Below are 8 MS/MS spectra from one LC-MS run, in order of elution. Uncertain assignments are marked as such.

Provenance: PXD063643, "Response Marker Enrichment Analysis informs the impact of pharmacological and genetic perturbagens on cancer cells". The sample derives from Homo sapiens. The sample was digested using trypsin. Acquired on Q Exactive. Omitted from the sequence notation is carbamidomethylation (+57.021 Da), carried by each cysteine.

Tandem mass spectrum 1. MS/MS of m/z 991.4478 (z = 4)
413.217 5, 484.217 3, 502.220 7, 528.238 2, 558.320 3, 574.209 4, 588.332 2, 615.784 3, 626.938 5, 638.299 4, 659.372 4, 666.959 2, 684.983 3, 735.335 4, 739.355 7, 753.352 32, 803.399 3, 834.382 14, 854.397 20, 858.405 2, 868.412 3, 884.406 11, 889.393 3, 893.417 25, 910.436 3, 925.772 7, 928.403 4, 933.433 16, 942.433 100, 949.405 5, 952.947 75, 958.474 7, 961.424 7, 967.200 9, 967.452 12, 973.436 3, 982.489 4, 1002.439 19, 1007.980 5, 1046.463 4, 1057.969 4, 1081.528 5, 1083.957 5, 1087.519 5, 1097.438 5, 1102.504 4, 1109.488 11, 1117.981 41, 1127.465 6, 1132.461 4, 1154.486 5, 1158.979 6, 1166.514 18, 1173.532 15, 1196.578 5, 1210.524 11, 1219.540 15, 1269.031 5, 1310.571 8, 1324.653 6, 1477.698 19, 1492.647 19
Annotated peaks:
413.217	y3 +HEK
528.238	y4 +D
753.352	y6 +PQ
854.397	y7 +T
1081.528	y9 +QV
1477.698	y13
739.355	y13++
1109.488	y20++
1166.514	y22++ +GG
1173.532	b11
638.299	y5-H2O
735.335	y6-H2O
952.947	y18-H3PO4++
Top candidate: QVPVM[Oxidation]QGTGMQGASIQGGSQPGGFS[Phospho]PGQNQVTPQDHEK picked at isotope +2, 90%
Mods: oxidation on M5 and phosphorylation on S25
Theoretical neutral mass: 3959.7568 Da
Matched intensity: 32%
Order taken from the database: Q1-Q11, G12-Q16, S19-S25, P26-N29, Q30-V31, P33-Q34, H36-K38

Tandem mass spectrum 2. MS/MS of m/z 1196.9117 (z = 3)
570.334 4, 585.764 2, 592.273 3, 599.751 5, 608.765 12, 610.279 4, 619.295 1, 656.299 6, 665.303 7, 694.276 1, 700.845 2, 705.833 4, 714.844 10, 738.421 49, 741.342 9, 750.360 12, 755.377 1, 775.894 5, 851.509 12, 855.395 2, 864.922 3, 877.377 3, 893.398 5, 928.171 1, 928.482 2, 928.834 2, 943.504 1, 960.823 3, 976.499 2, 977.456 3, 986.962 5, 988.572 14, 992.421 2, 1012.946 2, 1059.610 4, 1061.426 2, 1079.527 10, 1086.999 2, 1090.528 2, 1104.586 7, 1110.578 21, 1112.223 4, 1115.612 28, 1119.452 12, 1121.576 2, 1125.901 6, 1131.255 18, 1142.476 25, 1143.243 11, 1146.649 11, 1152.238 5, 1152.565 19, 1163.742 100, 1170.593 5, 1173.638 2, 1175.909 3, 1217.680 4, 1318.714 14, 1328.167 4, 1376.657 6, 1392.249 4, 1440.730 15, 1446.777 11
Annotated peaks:
570.334	y6
738.421	y8 +PA
851.509	y9 +L
988.572	y10 +H
1059.610	y11 +A
1146.649	y12 +S
1217.680	y13 +A
1318.714	y14 +T
1446.777	y15 +Q
1440.730	y27++
928.482	y19-H2O++
610.279	b6-H3PO4
1012.946	b17-H2O++
1376.657	b25-H3PO4++
Top candidate: SS[Phospho]PQLDPLRKS[Phospho]PTM[Oxidation]EQAVQTASAHLPAPAAVGR picked at isotope +1, 45%; S[Phospho]SPQLDPLRKS[Phospho]PTM[Oxidation]EQAVQTASAHLPAPAAVGR picked at isotope +1, 30%; SS[Phospho]PQLDPLRKSPT[Phospho]M[Oxidation]EQAVQTASAHLPAPAAVGR picked at isotope +1, 5%; S[Phospho]SPQLDPLRKSPT[Phospho]M[Oxidation]EQAVQTASAHLPAPAAVGR picked at isotope +1, 5%
These differ only in where the modification sits.

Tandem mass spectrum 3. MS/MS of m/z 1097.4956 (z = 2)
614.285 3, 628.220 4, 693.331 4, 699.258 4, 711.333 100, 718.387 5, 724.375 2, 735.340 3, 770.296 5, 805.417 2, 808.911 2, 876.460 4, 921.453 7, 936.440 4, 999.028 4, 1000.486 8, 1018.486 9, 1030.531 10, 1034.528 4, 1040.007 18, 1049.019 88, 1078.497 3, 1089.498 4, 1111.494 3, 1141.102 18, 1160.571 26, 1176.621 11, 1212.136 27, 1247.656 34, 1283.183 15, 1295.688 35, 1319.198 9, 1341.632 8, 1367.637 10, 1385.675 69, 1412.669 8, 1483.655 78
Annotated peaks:
614.285	y5
711.333	y6 +P
936.440	y8 +PQ
718.387	b7
805.417	b8 +S
876.460	b9 +A
1034.528	b11 +GT
1483.655	b15
693.331	y6-H2O
1160.571	b13-H3PO4
1385.675	b15-H3PO4
Top candidate: LGHPEALSAGTGS[Phospho]PQPPSFTY, 90%
Mods: phosphorylation on S13
Theoretical neutral mass: 2192.9780 Da
Matched intensity: 46%
Order taken from the database: L1-L7, G10-T11, G12-S13, P14-Q15, P17-Y21

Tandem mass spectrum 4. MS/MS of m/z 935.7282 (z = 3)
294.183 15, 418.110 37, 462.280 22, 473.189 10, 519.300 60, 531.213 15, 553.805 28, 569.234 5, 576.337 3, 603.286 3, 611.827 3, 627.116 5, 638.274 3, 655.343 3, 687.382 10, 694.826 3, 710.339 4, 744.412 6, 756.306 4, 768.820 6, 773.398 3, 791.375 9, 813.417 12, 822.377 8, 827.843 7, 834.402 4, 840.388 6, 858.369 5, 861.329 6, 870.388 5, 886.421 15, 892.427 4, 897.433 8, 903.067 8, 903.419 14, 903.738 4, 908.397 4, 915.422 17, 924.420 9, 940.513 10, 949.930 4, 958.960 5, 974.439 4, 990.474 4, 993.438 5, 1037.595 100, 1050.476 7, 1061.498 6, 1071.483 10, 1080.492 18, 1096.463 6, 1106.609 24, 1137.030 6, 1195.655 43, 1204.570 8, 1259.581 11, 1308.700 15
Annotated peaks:
294.183	y2 +FK
462.280	y4 +PA
687.382	y6 +PQ
1037.595	y9 +PPR
519.300	y9++
1204.570	y10 +S[Phospho]
840.388	y15++
1106.609	y10-H3PO4
553.805	y10-H3PO4++
694.826	y12-H2O++
473.189	internal EDLD
Top candidate: M[Oxidation]EDLDQS[Phospho]PLVSSSDS[Phospho]PPRPQPAFK picked at isotope +1, 45%; M[Oxidation]EDLDQ[Deamidated]S[Phospho]PLVSSSDS[Phospho]PPRPQPAFK, 20%; M[Oxidation]EDLDQSPLVSSS[Phospho]DS[Phospho]PPRPQPAFK picked at isotope +1, 10%; M[Oxidation]EDLDQSPLVS[Phospho]SSDS[Phospho]PPRPQPAFK picked at isotope +1, 5%

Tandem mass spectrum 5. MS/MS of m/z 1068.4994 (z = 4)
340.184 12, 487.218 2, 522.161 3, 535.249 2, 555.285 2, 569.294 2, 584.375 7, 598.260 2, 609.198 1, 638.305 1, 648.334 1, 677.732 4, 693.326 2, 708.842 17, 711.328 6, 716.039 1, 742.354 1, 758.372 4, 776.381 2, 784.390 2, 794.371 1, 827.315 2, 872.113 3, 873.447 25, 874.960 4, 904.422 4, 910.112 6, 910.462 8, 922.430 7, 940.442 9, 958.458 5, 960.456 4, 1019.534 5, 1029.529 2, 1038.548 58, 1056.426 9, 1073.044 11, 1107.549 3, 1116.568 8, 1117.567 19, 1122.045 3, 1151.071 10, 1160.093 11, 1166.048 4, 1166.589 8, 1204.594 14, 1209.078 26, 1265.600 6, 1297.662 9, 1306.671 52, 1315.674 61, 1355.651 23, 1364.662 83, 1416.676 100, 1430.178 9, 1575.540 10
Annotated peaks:
584.375	y5
874.960	y16++
1038.548	y19++ +PTE
1122.045	y20++ +S[Phospho]
1209.078	y22++ +SS
1265.600	y23++ +L
1364.662	y25++ +PT
910.112	y25+++
827.315	b8
1056.426	b10 +TQ
1029.529	y19-H2O++
1073.044	y20-H3PO4++
1116.568	y21-H3PO4++
1160.093	y22-H3PO4++
1315.674	y25-H3PO4++
1355.651	y25-H2O++
522.161	b5-H2O
609.198	b6-H2O
958.458	b10-H3PO4
Top candidate: SSS[Phospho]PTSSLTQPIEM[Oxidation]PTLSSS[Phospho]PTEERPTVGPGQQDNPLLK picked at isotope +1, 50%; SS[Phospho]SPTSSLTQPIEM[Oxidation]PTLSSS[Phospho]PTEERPTVGPGQQDNPLLK picked at isotope +1, 15%; S[Phospho]SSPTSSLTQPIEM[Oxidation]PTLSSS[Phospho]PTEERPTVGPGQQDNPLLK picked at isotope +1, 5%
These differ only in where the modification sits.

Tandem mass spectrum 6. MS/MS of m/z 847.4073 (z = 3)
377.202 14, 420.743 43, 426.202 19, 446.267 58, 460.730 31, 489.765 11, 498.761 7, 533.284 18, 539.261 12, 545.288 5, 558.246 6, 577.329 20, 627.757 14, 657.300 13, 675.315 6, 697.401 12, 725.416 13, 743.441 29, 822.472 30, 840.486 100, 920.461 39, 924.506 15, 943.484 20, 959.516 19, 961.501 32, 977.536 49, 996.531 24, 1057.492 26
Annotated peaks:
446.267	y4
533.284	y5 +S
743.441	y7 +PL
840.486	y8 +P
420.743	y8++
675.315	b6
725.416	y7-H2O
822.472	y8-H2O
996.531	y10-H3PO4
577.329	b6-H3PO4
657.300	b6-H2O
977.536	b10-H3PO4
1057.492	b10-H2O
Top candidate: TPS[Phospho]PLVLEGTIEQSS[Phospho]PPLSPTTK picked at isotope +1, 25%; TPS[Phospho]PLVLEGTIEQSSPPLS[Phospho]PTTK picked at isotope +1, 20%; T[Phospho]PSPLVLEGTIEQSSPPLS[Phospho]PTTK picked at isotope +1, 15%; T[Phospho]PSPLVLEGTIEQSS[Phospho]PPLSPTTK picked at isotope +1, 15%
These differ only in where the modification sits.

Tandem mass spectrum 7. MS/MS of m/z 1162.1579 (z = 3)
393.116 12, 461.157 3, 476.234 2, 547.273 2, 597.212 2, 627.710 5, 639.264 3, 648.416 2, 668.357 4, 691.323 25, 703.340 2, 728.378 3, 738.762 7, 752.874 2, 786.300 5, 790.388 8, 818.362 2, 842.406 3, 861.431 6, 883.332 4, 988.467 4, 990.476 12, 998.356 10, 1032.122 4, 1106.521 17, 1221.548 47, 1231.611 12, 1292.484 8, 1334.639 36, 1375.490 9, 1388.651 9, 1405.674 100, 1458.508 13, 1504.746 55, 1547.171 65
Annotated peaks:
476.234	y4
547.273	y5 +A
691.323	y7 +GS
790.388	y8 +V
861.431	y9 +A
990.476	y10 +E
1231.611	y13 +AGI
668.357	b7-NH3
Top candidate: NVLSSLAVYAEDS[Phospho]EPES[Phospho]DGEAGIEAVGSAAEEK picked at isotope +1, 15%; NVLS[Phospho]SLAVYAEDSEPES[Phospho]DGEAGIEAVGSAAEEK picked at isotope +1, 10%; NVLSS[Phospho]LAVYAEDSEPES[Phospho]DGEAGIEAVGSAAEEK picked at isotope +1, 10%; NVLS[Phospho]SLAVYAEDS[Phospho]EPESDGEAGIEAVGSAAEEK picked at isotope +1, 5%
These differ only in where the modification sits.

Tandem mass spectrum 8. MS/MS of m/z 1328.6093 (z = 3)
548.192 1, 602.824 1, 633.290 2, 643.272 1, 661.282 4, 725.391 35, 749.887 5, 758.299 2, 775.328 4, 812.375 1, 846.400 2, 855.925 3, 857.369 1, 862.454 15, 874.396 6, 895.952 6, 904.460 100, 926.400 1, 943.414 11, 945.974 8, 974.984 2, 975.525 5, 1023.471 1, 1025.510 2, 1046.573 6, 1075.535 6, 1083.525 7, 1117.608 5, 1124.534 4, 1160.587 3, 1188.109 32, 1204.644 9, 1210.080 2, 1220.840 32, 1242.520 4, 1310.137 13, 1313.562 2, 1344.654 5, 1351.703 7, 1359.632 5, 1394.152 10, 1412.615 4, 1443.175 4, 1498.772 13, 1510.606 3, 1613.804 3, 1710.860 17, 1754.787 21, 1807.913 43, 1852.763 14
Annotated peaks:
725.391	y7
862.454	y8 +H
975.525	y9 +L
1046.573	y10 +A
1117.608	y11 +A
1204.644	y12 +S
602.824	y12++
1351.703	y13 +F
1498.772	y14 +F
749.887	y14++
1613.804	y15 +D
1710.860	y16 +P
855.925	y16++
1807.913	y17 +P
904.460	y17++
1023.471	y19++ +GT[Phospho]
1124.534	y21++ +TT
895.952	y17-NH3++
945.974	y18-H3PO4++
1075.535	y21-H3PO4++
1160.587	y23-H3PO4++
1310.137	y26-H3PO4++
1443.175	y28-H3PO4++
Top candidate: LLPNGDYLNVS[Phospho]PSDAVTTGT[Phospho]PPDFFSAALHPGGEPLR picked at isotope +1, 55%; LLPN[Deamidated]GDY[Phospho]LNVSPSDAVTTGT[Phospho]PPDFFSAALHPGGEPLR, 15%